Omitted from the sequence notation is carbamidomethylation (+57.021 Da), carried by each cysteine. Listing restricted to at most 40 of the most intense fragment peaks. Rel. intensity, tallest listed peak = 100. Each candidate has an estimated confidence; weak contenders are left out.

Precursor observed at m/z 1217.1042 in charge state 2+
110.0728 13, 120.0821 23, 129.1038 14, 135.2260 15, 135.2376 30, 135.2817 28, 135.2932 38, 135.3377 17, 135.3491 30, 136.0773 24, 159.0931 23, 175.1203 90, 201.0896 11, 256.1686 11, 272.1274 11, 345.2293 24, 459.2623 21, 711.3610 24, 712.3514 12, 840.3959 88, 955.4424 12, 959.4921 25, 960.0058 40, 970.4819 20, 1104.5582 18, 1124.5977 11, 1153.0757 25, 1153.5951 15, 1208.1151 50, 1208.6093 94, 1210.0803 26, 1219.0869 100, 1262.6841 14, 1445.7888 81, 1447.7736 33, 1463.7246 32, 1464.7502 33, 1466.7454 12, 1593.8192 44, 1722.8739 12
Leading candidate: EWAEALNRPVQIADELYMER, probability 0.90
Modifications: none
Elemental formula: C107H165N29O34S
Precursor error: +5.9 ppm
Share of listed intensity explained: 44%
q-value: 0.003
Protein: DNA-directed RNA polymerase (RPO41, A0A1D8PCA4)
Stretches of unproven order: E1-E4, A5-R8, P9-A13, L16-E19
Fragment annotation:
* 175.12 = y(1)
* 711.36 = y(5)
* 840.40 = y(6)
* 955.44 = y(7)
* 1463.72 = y(12)
* 959.49 = y(16)++
* 970.48 = b(8)
* 1593.82 = b(14)
* 1722.87 = b(15)
* 1208.12 = prec-H2O++
* 1208.61 = prec-NH3++
* 272.13 = int. AEA
* 136.08 = immonium Y
* 159.09 = immonium W

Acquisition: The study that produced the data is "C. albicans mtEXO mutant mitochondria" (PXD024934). The sample originates from Candida albicans. Experimental condition: material: isolated mitochondria; extract: FASP trypsin digest. The proteins underwent trypsin digestion. Mass spectrometer: LTQ Orbitrap Elite. Fragmentation method: HCD.